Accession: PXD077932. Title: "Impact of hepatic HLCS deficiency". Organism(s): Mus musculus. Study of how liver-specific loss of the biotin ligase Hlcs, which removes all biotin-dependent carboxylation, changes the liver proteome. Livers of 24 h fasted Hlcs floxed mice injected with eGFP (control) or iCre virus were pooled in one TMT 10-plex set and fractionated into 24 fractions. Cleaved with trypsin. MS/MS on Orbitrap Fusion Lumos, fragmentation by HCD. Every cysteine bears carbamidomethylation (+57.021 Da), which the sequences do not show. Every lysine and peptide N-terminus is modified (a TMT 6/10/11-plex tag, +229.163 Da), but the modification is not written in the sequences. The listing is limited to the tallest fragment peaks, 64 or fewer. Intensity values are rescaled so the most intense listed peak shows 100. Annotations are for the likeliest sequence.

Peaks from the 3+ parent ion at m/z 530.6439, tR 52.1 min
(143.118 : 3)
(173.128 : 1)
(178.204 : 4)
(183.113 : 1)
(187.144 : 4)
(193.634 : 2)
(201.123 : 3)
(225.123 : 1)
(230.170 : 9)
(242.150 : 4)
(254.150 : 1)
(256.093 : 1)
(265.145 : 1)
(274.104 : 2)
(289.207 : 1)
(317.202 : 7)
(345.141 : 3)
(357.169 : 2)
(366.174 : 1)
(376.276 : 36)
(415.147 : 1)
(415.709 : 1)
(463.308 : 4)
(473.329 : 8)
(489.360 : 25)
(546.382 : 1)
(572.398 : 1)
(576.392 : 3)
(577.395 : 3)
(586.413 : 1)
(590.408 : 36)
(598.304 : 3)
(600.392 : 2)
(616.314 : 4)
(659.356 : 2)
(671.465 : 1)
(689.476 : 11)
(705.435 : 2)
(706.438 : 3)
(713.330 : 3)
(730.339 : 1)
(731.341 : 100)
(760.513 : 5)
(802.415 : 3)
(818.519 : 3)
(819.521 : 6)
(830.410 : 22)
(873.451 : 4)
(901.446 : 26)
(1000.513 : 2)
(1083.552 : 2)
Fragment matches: 173.128 is internal-VT-28, 183.113 is internal-VT-18, 201.123 is internal-VT, 230.170 is tag ion, 289.207 is a1, 317.202 is b1, 376.276 is y1, 415.147 is internal-PDSD, 489.360 is y2, 572.398 is y3-18, 590.408 is y3, 598.304 is b4-18, 616.314 is b4, 671.465 is y4-18, 689.476 is y4, 713.330 is b5-18, 731.341 is b5, 760.513 is y5, 802.415 is a6, 830.410 is b6, 873.451 is a7, 901.446 is b7, 1000.513 is b8, 1083.552 is b9-18
Potential peptides:
1. SPDSDVAVTLK 99%
Elemental formula: C64[13C]8H122N14[15N]2O23; Mass error: +1.3 ppm; Bond coverage: 8 of 10; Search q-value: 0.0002; Protein: Eukaryotic translation initiation factor 5B (Eif5b, Q05D44); Location: 763-773; Protein's organism: Mus musculus; Precursor neutral mass: 1588.910 Da; Order not fixed by the main ion series: P2-S4